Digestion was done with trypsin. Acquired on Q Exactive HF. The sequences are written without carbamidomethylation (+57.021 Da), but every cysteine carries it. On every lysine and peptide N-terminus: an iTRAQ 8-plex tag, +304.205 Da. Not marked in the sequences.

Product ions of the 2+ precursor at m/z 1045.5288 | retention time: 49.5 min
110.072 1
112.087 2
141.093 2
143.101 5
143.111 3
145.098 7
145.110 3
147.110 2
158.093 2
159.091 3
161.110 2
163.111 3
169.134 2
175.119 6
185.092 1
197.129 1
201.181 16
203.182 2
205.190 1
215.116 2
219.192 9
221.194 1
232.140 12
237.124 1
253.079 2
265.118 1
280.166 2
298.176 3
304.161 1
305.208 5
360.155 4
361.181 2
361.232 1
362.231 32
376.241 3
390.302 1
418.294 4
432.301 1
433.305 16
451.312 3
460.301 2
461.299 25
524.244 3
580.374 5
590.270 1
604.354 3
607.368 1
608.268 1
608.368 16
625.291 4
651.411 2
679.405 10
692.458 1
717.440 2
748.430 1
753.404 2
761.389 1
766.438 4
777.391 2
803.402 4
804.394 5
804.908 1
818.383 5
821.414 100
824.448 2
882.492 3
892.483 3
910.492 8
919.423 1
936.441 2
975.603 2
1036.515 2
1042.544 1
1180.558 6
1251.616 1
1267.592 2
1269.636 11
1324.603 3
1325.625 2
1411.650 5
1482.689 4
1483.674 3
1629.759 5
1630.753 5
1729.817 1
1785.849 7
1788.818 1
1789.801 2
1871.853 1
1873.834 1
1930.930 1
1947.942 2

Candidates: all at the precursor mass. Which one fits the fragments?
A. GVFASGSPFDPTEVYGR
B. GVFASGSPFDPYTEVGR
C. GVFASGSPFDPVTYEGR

C

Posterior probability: 99%
Peak assignments:
y7 821.41
b1 362.23
b2 461.30
b3 608.37
a2 433.31
y2 232.14
b10 1269.64
b4 679.41
b7 910.49
y1 175.12
y10 1180.56
a3 580.37
y15+i 1630.75
y13 1411.65
y7-NH3 804.39
y15 1629.76
b5 766.44
y5 625.29
internal PFD 360.16
y14 1482.69
y7-H2O 803.40
y12 1324.60
a7 882.49
y4 524.24
internal PVT 298.18
b7-H2O 892.48
y8 936.44
y1-NH3 158.09
internal PVT-H2O 280.17
a4 651.41
y3 361.18
internal PV-CO 169.13
prec-H2O^2 1036.52
y11 1267.59
y2-NH3 215.12
immonium R-NH3 112.09
b10-H2O 1251.62
b5-H2O 748.43
internal TY 265.12
y8-NH3 919.42
internal PV 197.13
internal SP 185.09
internal TY-CO 237.12
y5-NH3 608.27